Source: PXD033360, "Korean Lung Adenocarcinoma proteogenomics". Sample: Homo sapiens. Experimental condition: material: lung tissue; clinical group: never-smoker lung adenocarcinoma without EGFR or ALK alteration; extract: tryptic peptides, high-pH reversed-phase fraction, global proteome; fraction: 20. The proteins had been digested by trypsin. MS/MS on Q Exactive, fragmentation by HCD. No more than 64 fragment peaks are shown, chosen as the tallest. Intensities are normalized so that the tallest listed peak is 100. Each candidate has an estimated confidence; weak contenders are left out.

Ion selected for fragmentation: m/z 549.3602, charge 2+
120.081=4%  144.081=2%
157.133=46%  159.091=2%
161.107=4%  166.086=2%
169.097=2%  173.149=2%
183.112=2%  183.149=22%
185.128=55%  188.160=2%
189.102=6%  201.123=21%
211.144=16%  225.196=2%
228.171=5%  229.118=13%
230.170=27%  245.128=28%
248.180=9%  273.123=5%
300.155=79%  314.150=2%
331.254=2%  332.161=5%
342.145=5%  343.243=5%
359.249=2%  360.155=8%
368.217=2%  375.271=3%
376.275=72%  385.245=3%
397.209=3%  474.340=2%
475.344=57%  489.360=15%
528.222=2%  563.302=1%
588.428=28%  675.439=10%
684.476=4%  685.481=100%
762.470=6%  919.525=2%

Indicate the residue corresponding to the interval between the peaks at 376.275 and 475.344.
That is a gap of 99.069, so it matches valine (V) (residue mass 99.068).

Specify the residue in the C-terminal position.
K (lysine).

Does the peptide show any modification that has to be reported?
Yes, list a TMT 6/10/11-plex tag on K8.

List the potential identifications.
ALDIPLVK[+229.1629]
Reliability: very strong, 99%
Close rivals: none close

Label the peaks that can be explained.
a2+ 157.133 | internal IP-CO 183.149 | b2+ 185.128 | internal LD-CO 201.123 | internal IP 211.144 | internal LD 229.118 | tag ion 230.170 | b3+ 300.155 | y4++ 343.243 | y1-NH3+ 359.249 | y1+ 376.275 | y2+ 475.344 | y3+ 588.428 | y4+ 685.481

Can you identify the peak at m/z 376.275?
Peak at m/z 376.275, assigned y1+: the last residue (K), charge 1+.

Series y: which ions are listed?
y1, y2, y3 and y4.